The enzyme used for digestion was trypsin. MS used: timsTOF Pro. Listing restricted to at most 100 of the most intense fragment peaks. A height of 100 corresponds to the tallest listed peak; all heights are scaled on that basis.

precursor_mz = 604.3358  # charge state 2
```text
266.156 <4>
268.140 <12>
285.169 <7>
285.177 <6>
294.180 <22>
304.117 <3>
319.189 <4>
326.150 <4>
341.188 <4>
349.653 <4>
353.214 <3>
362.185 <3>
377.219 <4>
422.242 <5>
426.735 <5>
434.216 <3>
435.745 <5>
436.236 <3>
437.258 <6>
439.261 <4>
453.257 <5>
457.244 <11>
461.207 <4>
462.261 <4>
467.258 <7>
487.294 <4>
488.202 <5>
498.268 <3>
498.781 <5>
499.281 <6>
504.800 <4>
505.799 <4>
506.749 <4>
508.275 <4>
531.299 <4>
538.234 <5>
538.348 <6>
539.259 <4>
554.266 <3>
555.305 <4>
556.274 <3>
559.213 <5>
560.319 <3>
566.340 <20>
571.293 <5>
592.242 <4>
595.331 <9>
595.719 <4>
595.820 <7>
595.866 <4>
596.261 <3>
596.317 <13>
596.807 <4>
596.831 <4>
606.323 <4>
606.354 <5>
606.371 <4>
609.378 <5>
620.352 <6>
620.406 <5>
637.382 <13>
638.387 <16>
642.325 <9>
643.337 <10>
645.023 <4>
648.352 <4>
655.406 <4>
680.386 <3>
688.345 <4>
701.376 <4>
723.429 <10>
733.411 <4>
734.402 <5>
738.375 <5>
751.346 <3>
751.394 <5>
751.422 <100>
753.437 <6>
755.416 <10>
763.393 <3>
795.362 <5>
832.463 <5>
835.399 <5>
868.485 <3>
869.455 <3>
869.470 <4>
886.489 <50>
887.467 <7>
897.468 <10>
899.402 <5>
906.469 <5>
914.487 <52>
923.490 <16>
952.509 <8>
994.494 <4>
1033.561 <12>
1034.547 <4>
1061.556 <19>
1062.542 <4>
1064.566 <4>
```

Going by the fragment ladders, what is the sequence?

With m/z 604.3358 and charge 2+, the precursor has a neutral mass of 1206.657 Da.

y fragments, read from the C-terminus, starting with one water and one proton (19.018):
y2 294.180: +275.162 = a gap that may be F + K (this step gives no order)
y3 457.244: +163.064 = Y
y4 571.293: +114.049 = N
y5 642.325: +71.032 = A
y6 755.416: +113.091 = L/I
y8 923.490: +168.074 = a gap that may be A + P (this step gives no order)
Delta mass, final y ion to intact peptide (MH+): 284.17 = a gap that may be Q + R (this step gives no order)

b-ion series, N-terminus onward, starting at 1.007 (a proton):
b2 285.169: +284.162 = a gap that may be Q + R (this step gives no order)
b4 453.257: +168.088 = a gap that may be A + P (this step gives no order)
b5 566.340: +113.083 = L/I
b6 637.382: +71.042 = A
b7 751.422: +114.040 = N
b8 914.487: +163.065 = Y
b9 1061.556: +147.069 = F
Subtracting water and the last b ion from MH+: 128.10 = K

These steps get as far as (284.162 Da)(168.088 Da)LANYFK, leaving the gaps open. Read L as L or I.

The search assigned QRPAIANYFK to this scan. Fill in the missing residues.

284.162: QR, 284.160 by calculation
168.088: PA, 168.090 by calculation
The whole peptide comes to 1206.651 Da, against 1206.657 measured.

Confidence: 99%
Peaks accounted for: 294.180 (y2) | 457.244 (y3) | 571.293 (y4) | 642.325 (y5) | 755.416 (y6) | 923.490 (y8) | 462.261 (y8^2) | 285.169 (b2) | 453.257 (b4) | 566.340 (b5) | 637.382 (b6) | 319.189 (b6^2) | 751.422 (b7) | 914.487 (b8) | 1061.556 (b9) | 554.266 (y4-NH3) | 738.375 (y6-NH3) | 906.469 (y8-NH3) | 268.140 (b2-NH3) | 436.236 (b4-NH3) | 620.352 (b6-NH3) | 733.411 (b7-H2O) | 734.402 (b7-NH3) | 897.468 (b8-NH3) | 538.348 (a5) | 723.429 (a7) | 886.489 (a8) | 1033.561 (a9) | 595.331 (p-H2O^2) | 595.820 (p-NH3^2) | 467.258 (internal PAIAN)